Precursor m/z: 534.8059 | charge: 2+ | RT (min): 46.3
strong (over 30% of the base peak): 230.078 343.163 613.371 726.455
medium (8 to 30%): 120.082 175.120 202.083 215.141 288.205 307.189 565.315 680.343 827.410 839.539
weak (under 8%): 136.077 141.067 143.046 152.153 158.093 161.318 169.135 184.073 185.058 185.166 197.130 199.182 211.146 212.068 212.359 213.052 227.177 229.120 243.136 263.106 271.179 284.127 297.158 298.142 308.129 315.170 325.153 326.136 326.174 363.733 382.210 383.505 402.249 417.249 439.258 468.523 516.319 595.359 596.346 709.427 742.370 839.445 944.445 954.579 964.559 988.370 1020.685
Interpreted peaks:
mz,ion
175.120,y1
288.205,y2
417.249,y3
516.319,y4
613.371,y5
307.189,y5^2
726.455,y6
363.733,y6^2
839.539,y7
230.078,b2
343.163,b3
158.093,y1-NH3
271.179,y2-NH3
595.359,y5-H2O
596.346,y5-NH3
709.427,y6-NH3
212.068,b2-H2O
213.052,b2-NH3
325.153,b3-H2O
326.136,b3-NH3
202.083,a2
315.170,a3
169.135,int. PV-CO
197.130,int. PV
199.182,int. IL-CO
211.146,int. LP
215.141,int. EI-CO
227.177,int. IL
229.120,int. DI
243.136,int. EI
326.174,int. PVE
439.258,int. DILP
Plausible peptides:
1) NDILPVEIR (99%)
Modified residues: none
Calculated mass: 1067.5975 Da
Cleavages seen: 7 of 8
Source protein: 28S ribosomal protein S14, mitochondrial (LOC113492911, A0A7E5VDQ9)
Location: 61-69

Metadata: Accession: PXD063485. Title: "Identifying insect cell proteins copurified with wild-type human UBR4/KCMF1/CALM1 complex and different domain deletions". This one is from Trichoplusia ni. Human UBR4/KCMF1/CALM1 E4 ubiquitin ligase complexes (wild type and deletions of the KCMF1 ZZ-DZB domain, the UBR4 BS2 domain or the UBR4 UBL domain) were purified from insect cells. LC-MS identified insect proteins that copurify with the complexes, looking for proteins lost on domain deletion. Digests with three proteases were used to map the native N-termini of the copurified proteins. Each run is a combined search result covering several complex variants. The sample: strain: High Five cells; material: purified recombinant human UBR4/KCMF1/CALM1 complex with copurified insect proteins; extract: HisTrap affinity and size-exclusion purification. Digested with trypsin. Spectra from Orbitrap Exploris 480, fragmentation method HCD.